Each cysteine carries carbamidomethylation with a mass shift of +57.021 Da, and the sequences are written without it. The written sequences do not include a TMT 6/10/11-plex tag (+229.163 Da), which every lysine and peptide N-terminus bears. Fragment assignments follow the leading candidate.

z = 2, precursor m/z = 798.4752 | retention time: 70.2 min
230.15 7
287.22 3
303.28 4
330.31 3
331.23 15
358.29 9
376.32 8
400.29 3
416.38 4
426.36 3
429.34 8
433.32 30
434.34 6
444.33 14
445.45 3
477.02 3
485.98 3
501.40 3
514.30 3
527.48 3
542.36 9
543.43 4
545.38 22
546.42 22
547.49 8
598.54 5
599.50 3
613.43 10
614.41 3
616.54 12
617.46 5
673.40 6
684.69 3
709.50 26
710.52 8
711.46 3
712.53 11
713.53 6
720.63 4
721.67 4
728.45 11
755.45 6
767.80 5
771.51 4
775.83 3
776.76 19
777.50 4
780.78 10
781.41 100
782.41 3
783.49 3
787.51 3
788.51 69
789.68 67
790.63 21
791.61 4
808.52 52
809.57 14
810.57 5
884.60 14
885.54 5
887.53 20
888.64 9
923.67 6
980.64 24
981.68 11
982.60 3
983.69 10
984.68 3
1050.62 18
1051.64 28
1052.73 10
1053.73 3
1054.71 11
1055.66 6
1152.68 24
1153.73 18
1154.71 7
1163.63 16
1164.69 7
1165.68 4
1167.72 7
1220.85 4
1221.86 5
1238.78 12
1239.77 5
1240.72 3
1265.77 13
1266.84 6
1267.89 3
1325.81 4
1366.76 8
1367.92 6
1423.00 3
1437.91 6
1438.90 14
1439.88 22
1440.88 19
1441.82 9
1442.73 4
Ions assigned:
m/z 788.51: b6
m/z 808.52: y5
m/z 433.32: y2
m/z 1051.64: y8
m/z 709.50: y4
m/z 1152.68: y9
m/z 980.64: y7
m/z 546.42: y3
m/z 545.38: b3
m/z 887.53: b7
m/z 1050.62: b8
m/z 1153.73: y9 M+1
m/z 1163.63: b9
m/z 331.23: b1
m/z 444.33: b2
m/z 809.57: y5 M+1
m/z 1265.77: y10
m/z 616.54: b4
m/z 981.68: y7 M+1
m/z 1052.73: y8 M+1
m/z 358.29: y1-H2O
m/z 888.64: b7 M+1
m/z 376.32: y1
m/z 547.49: y3 M+1
m/z 710.52: y4 M+1
m/z 1164.69: b9 M+1
m/z 1266.84: y10 M+1
m/z 434.34: y2 M+1
m/z 923.67: y6
m/z 673.40: b5
m/z 617.46: b4 M+1
m/z 598.54: b4-H2O
m/z 1220.85: b10
m/z 303.28: a1
m/z 445.45: b2 M+1
m/z 426.36: b2-H2O
m/z 527.48: b3-H2O
Matches:
1. TITAGDVYIGK (99%)
Modified residues: only the fixed ones
Molecular formula: C67[13C]8H124N14[15N]2O21
Theoretical neutral mass: 1594.9336 Da
Precursor mass error: +1.4 ppm
Intensity explained: 50%
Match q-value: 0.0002

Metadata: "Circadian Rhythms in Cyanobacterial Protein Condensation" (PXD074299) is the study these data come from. The sample material stems from Synechococcus elongatus PCC 7942 = FACHB-805. Experimental condition: strain: PCC 7942; time: dusk; extract: insoluble pellet fraction. The proteins underwent trypsin digestion. The measurements used Orbitrap Fusion Lumos as the mass spectrometer and CID for fragmentation. The fragment scans are low resolution (about ±0.5 m/z).